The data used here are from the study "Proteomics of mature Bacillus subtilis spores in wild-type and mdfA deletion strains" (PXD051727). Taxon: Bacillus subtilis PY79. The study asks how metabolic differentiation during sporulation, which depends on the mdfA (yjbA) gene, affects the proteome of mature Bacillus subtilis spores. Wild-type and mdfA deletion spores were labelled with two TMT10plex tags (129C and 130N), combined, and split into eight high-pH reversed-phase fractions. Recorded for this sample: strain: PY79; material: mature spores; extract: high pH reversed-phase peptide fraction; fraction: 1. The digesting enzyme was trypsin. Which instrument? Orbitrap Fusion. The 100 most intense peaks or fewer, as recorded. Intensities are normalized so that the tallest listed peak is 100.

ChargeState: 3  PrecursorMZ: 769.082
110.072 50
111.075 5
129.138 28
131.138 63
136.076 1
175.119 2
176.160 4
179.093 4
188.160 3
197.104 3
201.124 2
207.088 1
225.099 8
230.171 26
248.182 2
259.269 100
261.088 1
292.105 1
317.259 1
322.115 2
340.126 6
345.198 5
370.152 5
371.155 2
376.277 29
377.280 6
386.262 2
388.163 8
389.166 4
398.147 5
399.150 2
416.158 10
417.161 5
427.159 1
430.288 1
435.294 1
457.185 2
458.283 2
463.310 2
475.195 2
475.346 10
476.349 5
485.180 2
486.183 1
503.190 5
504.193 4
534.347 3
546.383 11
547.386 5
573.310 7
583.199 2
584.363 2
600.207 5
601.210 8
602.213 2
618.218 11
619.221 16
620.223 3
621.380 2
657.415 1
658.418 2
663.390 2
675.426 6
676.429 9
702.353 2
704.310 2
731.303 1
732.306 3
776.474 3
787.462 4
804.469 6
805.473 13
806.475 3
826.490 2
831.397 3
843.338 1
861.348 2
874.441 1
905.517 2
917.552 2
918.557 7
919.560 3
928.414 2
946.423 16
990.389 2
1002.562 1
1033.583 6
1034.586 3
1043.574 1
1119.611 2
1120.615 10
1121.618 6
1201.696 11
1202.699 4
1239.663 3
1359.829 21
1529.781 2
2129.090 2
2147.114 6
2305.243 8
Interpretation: [TMT6plex]-DLDEEDPK[TMT6plex]EIEASK[TMT6plex]
Conf.: 0.99
Could also be: none found
Intensity explained: 33%
Cleavages seen: 12 of 13
Protein match: Succinate--CoA ligase [ADP-forming] subunit beta (sucC, P80886)
Taxon: Bacillus subtilis
Measured neutral mass: 2304.224 Da
Residues the ladder does not order: P7-K8
Fragment ions: reporter ion = 129.138, reporter ion = 131.138, whole tag = 230.171, b1 = 345.198, y1 = 376.277, y1 isotope = 377.280, a2 = 430.288, b2 = 458.283, y2 = 463.310, y3 = 534.347, b3 = 573.310, y4 = 663.390, b4 = 702.353, y5 = 776.474, b5 = 831.397, y6 = 905.517, b6-H2O = 928.414, b6 = 946.423, y8 = 1359.829, b9 = 1529.781, parent = 2305.243